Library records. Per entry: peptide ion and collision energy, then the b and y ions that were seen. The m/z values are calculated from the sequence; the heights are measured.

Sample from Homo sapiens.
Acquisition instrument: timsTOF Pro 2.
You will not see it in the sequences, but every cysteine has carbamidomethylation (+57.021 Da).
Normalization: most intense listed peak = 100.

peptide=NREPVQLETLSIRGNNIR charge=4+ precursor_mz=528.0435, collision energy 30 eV
288.203 73 y2
400.194 93 b3
465.267 92 y8(2+)
483.754 35 b8(2+)
497.247 76 b4
516.289 14 y4
521.809 15 y9(2+)
534.278 72 b9(2+)
572.333 41 y10(2+)
573.310 41 y5
596.315 14 b5
636.855 88 y11(2+)
693.397 54 y12(2+)
724.374 66 b6
757.426 100 y13(2+)
797.439 43 b14(2+)
837.458 28 b7
842.495 89 y7

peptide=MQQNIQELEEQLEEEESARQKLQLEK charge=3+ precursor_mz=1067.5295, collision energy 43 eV
260.106 90 b2
388.165 36 b3
389.239 53 y3
502.208 33 b4
615.292 40 b5
743.350 50 b6
886.536 17 y7
915.484 69 y15(2+)
979.513 31 y16(2+)
1108.556 66 y18(2+)
1165.098 51 y19(2+)
1229.619 87 y20(2+)
1293.648 14 y21(2+)
1407.212 100 y23(2+)
1463.217 57 b24(2+)
1471.241 36 y24(2+)

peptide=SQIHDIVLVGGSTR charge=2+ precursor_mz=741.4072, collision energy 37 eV
216.098 28 b2
329.182 21 b3
420.220 7 y4
466.241 70 b4
477.242 78 y5
576.310 100 y6
581.268 72 b5
689.394 20 y7
694.352 26 b6
788.462 46 y8
793.420 6 b7
901.547 31 y9
906.504 27 b8
1005.573 28 b9
1016.573 17 y10
1062.594 24 b10
1153.632 20 y11
1266.716 15 y12